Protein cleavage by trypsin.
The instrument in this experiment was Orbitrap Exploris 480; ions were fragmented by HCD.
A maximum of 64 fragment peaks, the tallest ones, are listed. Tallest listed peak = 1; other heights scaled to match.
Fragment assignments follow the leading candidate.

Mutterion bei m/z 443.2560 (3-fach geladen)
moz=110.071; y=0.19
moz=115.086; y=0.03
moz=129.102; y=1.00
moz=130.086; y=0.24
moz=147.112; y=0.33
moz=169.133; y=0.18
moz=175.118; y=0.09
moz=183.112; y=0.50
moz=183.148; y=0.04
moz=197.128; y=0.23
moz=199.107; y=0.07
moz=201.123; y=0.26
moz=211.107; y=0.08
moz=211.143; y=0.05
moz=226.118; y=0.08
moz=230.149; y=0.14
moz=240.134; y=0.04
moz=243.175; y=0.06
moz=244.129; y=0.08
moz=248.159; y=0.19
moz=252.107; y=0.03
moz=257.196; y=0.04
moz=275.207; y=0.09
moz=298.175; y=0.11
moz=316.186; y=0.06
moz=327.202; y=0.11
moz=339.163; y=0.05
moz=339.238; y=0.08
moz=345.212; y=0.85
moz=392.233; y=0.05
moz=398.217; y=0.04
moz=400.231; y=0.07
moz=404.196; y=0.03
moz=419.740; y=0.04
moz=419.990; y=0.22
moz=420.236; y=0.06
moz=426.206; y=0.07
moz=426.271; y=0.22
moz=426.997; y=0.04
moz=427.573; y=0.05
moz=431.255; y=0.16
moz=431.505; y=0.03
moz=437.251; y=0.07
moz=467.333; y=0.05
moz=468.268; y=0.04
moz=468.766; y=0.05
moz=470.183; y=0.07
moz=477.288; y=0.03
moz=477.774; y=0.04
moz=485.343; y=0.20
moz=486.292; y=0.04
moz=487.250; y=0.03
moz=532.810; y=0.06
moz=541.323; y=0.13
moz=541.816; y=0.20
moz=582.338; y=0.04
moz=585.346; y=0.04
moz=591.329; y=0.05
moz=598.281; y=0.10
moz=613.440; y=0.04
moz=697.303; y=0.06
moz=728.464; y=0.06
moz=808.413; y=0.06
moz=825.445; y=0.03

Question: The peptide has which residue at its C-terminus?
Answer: K = lysine.

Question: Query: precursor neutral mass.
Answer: Multiplying (m/z − 1.00728) by 3 gives a neutral mass of 1326.746 Da.

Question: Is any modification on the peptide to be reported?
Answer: No, none.

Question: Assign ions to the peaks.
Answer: {"147.112": "y1", "275.207": "y2", "485.343": "y4", "243.175": "y4++", "613.440": "y5", "728.464": "y6", "486.292": "y8++", "591.329": "b10++", "129.102": "y1-H2O", "130.086": "y1-NH3", "257.196": "y2-H2O", "467.333": "y4-H2O", "477.288": "y8-H2O++", "541.323": "y9-H2O++", "541.816": "y9-NH3++", "211.107": "b2-H2O", "339.163": "b3-H2O", "201.123": "a2", "437.251": "prec-H2O+++", "339.238": "internal-KPL", "487.250": "internal-DKDK"}

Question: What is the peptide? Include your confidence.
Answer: EVQDKDKPLKK
Confidence: high